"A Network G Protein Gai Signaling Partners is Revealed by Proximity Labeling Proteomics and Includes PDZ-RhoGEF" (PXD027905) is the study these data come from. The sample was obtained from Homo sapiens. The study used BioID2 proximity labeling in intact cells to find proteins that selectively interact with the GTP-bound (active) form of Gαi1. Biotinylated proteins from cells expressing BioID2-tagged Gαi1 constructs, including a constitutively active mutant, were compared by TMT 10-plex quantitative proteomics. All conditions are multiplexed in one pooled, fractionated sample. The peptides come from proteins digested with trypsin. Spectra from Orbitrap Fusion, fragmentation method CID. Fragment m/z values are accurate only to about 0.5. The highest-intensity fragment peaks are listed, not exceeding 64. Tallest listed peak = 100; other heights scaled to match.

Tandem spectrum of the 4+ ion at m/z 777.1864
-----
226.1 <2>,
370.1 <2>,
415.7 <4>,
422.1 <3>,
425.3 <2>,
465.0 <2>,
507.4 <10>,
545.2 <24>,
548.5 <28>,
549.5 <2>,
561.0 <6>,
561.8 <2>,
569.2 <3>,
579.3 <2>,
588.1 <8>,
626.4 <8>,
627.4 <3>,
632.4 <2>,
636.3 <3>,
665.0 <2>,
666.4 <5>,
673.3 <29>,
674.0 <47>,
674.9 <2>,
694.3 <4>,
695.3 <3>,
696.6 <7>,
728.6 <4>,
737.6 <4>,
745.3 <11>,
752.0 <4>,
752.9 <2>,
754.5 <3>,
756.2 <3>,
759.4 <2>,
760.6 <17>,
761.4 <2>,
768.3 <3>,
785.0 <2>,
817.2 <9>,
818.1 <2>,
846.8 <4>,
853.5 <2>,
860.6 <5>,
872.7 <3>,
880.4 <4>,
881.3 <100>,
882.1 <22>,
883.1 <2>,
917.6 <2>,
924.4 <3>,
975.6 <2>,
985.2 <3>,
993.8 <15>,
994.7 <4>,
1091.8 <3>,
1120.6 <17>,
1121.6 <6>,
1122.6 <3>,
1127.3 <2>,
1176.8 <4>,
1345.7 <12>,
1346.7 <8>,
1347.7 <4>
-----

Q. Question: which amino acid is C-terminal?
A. The residue is arginine (R).

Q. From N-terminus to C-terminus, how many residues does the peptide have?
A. Its length is 25 residues.

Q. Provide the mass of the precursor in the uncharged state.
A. Using (m/z − 1.00728) × 4, the mass is 3104.716 Da.

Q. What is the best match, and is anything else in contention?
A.
#1 [+229.1629]-NK[+229.1629]EPPAPAQQLQPQPVAVQGPEPAR (confidence 99%)

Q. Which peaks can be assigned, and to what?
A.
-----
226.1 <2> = n/a,
370.1 <2> = n/a,
415.7 <4> = b3++,
422.1 <3> = n/a,
425.3 <2> = n/a,
465.0 <2> = n/a,
507.4 <10> = n/a,
545.2 <24> = n/a,
548.5 <28> = b6++,
549.5 <2> = n/a,
561.0 <6> = y11++,
561.8 <2> = n/a,
569.2 <3> = y5,
579.3 <2> = n/a,
588.1 <8> = n/a,
626.4 <8> = y6,
627.4 <3> = y6 iso1,
632.4 <2> = b8++,
636.3 <3> = n/a,
665.0 <2> = n/a,
666.4 <5> = n/a,
673.3 <29> = y13++,
674.0 <47> = n/a,
674.9 <2> = n/a,
694.3 <4> = n/a,
695.3 <3> = n/a,
696.6 <7> = b9++,
728.6 <4> = n/a,
737.6 <4> = n/a,
745.3 <11> = n/a,
752.0 <4> = n/a,
752.9 <2> = n/a,
754.5 <3> = y7,
756.2 <3> = n/a,
759.4 <2> = n/a,
760.6 <17> = b10++,
761.4 <2> = n/a,
768.3 <3> = n/a,
785.0 <2> = n/a,
817.2 <9> = b11++,
818.1 <2> = n/a,
846.8 <4> = n/a,
853.5 <2> = y8,
860.6 <5> = n/a,
872.7 <3> = n/a,
880.4 <4> = n/a,
881.3 <100> = b12++,
882.1 <22> = n/a,
883.1 <2> = n/a,
917.6 <2> = n/a,
924.4 <3> = y9,
975.6 <2> = n/a,
985.2 <3> = n/a,
993.8 <15> = b14++,
994.7 <4> = n/a,
1091.8 <3> = b16++,
1120.6 <17> = y11,
1121.6 <6> = y11 iso1,
1122.6 <3> = n/a,
1127.3 <2> = n/a,
1176.8 <4> = b18++,
1345.7 <12> = y13,
1346.7 <8> = y13 iso1,
1347.7 <4> = n/a
-----

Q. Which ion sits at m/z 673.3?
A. The peak at m/z 673.3 is y13++: the last 13 residues (PQPVAVQGPEPAR), charge 2+.

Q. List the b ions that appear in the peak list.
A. b3, b6, b8, b9, b10, b11, b12, b14, b16 and b18.

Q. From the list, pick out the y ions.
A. y5, y6, y7, y8, y9, y11 and y13.

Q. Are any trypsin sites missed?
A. Missed sites: 1, after K2.